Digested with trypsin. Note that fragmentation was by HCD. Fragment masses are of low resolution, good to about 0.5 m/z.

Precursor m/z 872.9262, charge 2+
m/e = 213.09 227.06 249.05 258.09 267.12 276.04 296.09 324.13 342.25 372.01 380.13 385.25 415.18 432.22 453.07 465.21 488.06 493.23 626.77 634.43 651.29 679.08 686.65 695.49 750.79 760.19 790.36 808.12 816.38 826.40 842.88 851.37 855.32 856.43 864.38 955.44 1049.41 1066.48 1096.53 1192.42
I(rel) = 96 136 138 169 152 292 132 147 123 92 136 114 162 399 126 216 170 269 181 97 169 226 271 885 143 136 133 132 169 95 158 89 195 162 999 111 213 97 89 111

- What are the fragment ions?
  227.06 b2
415.18 y3-NH3
432.22 y3
465.21 a4
493.23 b4
626.77 y9++
651.29 a5
679.08 b5
695.49 y10++
790.36 y6
816.38 y12++
826.40 b6
955.44 b7
1049.41 y8-NH3
1066.48 y8

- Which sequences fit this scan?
  ILEHWFENEDTRR
Reliability: confident

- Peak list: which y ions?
  y3, y6, y8, y9, y10 and y12.

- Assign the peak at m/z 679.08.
  m/z 679.08 is assigned as b5, that is, the first 5 residues (ILEHW), charge 1+.

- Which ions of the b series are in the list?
  b2, b4, b5, b6 and b7.